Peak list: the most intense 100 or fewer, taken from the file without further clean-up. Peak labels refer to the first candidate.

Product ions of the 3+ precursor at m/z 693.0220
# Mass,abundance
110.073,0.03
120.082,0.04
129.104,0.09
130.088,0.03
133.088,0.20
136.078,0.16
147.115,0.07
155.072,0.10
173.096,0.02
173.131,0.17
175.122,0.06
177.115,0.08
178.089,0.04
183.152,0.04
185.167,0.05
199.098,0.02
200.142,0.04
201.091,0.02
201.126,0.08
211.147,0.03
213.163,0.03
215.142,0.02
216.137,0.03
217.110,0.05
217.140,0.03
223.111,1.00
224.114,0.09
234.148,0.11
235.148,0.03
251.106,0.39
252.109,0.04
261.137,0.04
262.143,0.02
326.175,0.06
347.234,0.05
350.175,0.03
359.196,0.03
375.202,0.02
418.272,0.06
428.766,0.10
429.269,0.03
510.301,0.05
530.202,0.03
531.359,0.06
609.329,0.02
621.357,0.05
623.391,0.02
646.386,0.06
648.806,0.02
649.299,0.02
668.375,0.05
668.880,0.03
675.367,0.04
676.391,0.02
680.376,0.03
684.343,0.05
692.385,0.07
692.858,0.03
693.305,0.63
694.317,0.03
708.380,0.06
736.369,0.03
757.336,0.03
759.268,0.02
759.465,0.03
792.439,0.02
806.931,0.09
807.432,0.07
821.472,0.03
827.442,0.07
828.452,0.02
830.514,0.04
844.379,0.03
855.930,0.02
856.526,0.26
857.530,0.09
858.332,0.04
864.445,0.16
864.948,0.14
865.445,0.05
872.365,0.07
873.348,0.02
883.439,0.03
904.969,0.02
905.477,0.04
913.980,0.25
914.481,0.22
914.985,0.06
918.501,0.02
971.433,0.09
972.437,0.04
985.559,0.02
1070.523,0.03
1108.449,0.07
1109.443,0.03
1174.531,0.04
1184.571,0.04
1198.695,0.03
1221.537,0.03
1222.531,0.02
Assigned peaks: 147.115 y1 +K; 234.148 y2 +S; 347.234 y3 +I; 418.272 y4 +A; 531.359 y5 +L; 646.386 y6 +D; 759.465 y7 +I; 856.526 y8 +P; 428.766 y8++; 668.375 y12++; 806.931 y15++ +GGY; 864.445 y16++ +D; 913.980 y17++ +V; 251.106 b2 +SY; 350.175 b3 +V; 1108.449 b10; 1221.537 b11 +I; 129.104 y1-H2O; 130.088 y1-NH3; 216.137 y2-H2O; 201.126 y4-NH3++; 855.930 y16-NH3++; 904.969 y17-H2O++; 223.111 a2; 183.152 int. IP-CO; 211.147 int. IP; 326.175 int. PID; 510.301 int. PIDLA; 110.073 imm. H; 136.078 imm. Y; 224.114 a2 isotope; 252.109 b2 isotope; 429.269 y8++ isotope; 668.880 y12++ isotope; 807.432 y15++ isotope; 857.530 y8 isotope; 864.948 y16++ isotope; 865.445 y16++ 2nd isotope; 905.477 y17-H2O++ isotope; 914.481 y17++ isotope; 914.985 y17++ 2nd isotope; 1109.443 b10 isotope; 1222.531 b11 isotope
Sequences that fit: {"SYVDGGYHDNIPIDLAISK": "confident, 99%"}
Modified residues: none
Precursor error: +13.4 ppm
Share of listed intensity explained: 59%
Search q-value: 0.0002
Protein: Patatin-like phospholipase family protein (RAK27_17120, A0AAW9KE15)
Neutral mass: 2076.044 Da
Residues the ladder does not order: S1-Y2, G5-Y7, H8-N10

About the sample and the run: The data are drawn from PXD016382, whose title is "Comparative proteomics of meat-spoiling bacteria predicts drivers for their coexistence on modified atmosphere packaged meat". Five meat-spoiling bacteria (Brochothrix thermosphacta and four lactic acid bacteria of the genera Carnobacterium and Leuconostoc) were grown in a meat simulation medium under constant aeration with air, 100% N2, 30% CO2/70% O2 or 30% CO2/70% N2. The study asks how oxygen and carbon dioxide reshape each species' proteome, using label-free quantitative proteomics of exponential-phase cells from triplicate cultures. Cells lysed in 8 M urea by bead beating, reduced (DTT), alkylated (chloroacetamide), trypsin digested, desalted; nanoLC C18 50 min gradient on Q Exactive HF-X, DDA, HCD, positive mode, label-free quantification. Sample details: material: bacterial cells; medium: meat simulation medium; time: exponential growth phase. Proteolysis was carried out with trypsin. The measurements used Q Exactive HF-X as the mass spectrometer and HCD for fragmentation.